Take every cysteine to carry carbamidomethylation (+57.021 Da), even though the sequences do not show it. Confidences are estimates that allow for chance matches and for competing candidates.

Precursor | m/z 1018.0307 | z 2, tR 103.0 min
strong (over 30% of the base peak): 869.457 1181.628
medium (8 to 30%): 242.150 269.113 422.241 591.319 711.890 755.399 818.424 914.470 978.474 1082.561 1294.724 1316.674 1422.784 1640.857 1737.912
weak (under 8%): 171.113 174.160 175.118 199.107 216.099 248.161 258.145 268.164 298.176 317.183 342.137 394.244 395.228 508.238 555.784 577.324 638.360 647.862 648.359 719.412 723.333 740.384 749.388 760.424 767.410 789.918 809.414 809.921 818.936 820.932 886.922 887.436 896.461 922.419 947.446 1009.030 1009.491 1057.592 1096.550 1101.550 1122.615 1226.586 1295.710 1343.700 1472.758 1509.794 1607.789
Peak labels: 248.161 = y2, 978.474 = y8, 1316.674 = y11, 1472.758 = y13, 820.932 = y15^2+, 1737.912 = y16, 869.457 = y16^2+, 199.107 = b2, 298.176 = b3, 395.228 = b4, 719.412 = b8, 1057.592 = b11, 1640.857 = b16, 171.113 = a2, 1009.030 = parent-18^2+, 242.150 = int. LQ, 422.241 = int. PPAGV
Proposed peptide: TPVPPAGVPLQPEDLEFTK (highly likely)
PTMs: none
Chemical formula: C94H147N21O29
Precursor mass error: -10.1 ppm
Bond coverage: 8 of 18
Protein match: Cytochrome b-c1 complex subunit 2, mitochondrial (LOC100750822, G3IGA2)
Residues: 24-42
Order not fixed by the main ion series: T1-P2, P5-A6, G7-V8, P9-Q11, P12-E16, T18-K19

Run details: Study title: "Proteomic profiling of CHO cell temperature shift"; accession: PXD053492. Biological source: Cricetulus griseus. The sample: strain: CHO-K1 (monoclonal antibody producing); material: cells; medium: SFM-II; treatment: temperature shift to 31 °C. The protease here was trypsin. Mass spectrometer: Orbitrap Eclipse. Fragmentation method: HCD.